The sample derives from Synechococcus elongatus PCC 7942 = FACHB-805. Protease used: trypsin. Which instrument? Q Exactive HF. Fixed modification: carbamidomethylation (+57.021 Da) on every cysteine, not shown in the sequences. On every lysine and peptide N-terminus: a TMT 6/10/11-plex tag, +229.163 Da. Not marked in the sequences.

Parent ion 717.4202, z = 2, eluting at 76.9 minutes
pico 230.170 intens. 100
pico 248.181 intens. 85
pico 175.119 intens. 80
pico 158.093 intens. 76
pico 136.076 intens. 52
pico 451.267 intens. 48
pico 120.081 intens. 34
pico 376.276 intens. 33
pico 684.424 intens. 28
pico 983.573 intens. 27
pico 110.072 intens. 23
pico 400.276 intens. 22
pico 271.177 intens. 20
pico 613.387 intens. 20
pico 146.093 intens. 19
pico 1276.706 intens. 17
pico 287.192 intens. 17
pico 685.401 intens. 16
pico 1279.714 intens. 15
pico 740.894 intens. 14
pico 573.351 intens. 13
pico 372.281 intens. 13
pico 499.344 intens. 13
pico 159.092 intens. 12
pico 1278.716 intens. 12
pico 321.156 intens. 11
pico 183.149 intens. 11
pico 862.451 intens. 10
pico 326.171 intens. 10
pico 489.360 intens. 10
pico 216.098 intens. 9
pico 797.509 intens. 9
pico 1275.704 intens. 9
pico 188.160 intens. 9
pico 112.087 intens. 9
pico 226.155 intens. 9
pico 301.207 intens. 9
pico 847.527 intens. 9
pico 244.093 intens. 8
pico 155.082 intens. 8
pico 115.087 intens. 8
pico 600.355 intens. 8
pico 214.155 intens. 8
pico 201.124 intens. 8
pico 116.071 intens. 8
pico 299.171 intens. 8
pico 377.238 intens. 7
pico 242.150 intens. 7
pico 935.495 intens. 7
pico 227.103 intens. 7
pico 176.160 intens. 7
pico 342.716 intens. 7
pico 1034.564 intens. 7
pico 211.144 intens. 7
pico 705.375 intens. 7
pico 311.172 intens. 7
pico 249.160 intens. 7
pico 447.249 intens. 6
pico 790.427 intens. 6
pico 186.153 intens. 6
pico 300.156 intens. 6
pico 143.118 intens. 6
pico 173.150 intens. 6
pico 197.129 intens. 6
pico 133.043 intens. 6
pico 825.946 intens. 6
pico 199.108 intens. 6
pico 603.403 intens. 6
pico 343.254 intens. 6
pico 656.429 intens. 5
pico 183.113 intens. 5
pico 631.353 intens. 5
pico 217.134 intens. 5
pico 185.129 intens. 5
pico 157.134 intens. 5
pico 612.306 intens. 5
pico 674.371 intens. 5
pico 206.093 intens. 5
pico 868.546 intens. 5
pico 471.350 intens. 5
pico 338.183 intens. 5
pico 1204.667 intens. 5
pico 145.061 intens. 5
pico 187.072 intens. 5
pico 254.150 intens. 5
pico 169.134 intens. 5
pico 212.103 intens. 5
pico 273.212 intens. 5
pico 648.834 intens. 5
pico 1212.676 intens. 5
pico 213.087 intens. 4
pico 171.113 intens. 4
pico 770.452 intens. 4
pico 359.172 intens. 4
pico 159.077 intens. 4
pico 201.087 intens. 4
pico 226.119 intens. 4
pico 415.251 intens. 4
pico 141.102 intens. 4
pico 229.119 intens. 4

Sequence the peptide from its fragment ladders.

A precursor at m/z 717.4202 with charge 2+ means a neutral mass of 1432.826 Da.

The y series goes from the C-terminus, and its starting value is water plus a proton (19.018):
y1 175.119: +156.101 = R
y2 338.183: +163.064 = Y
y3 451.267: +113.084 = L/I
y 935.495: +484.228 = unidentified residues
y 1034.564: +99.069 = V
Step from the final y ion to the whole peptide (MH+): 399.27 = maybe A + V, or G + L/I, after taking off the terminal +229.16; order not shown

b ladder as read from the N-terminus, with a proton (1.007) as the base:
b1 287.192: +286.185 = G with the terminal +229.16
b2 400.276: +113.084 = L/I
b3 499.344: +99.068 = V
b4 613.387: +114.043 = N
b5 684.424: +71.037 = A
b6 797.509: +113.085 = L/I
b7 868.546: +71.037 = A
b8 983.573: +115.027 = D
Gap from the last b ion to MH+ - H2O: 432.25 = unidentified residues

Assigned peptide GLVNAIADLYR, theoretical mass 1432.824 Da. The steps do not tell L from I, so the letters chosen there are not shown by the ladders.

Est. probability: 99%
Annotated peaks: 230.17 is tag ion, 175.12 is y1+, 158.09 is y1-NH3+, 136.08 is Imm-Y, 451.27 is y3+, 684.42 is b5+, 983.57 is b8+, 400.28 is b2+, 613.39 is b4+, 287.19 is b1+, 372.28 is a2+, 499.34 is b3+, 321.16 is y2-NH3+, 797.51 is b6+, 112.09 is Imm-R-NH3, 299.17 is internal NAI, 935.50 is y8+, 1034.56 is y9+, 300.16 is internal IAD, 656.43 is a5+, 868.55 is b7+, 471.35 is a3+, 338.18 is y2+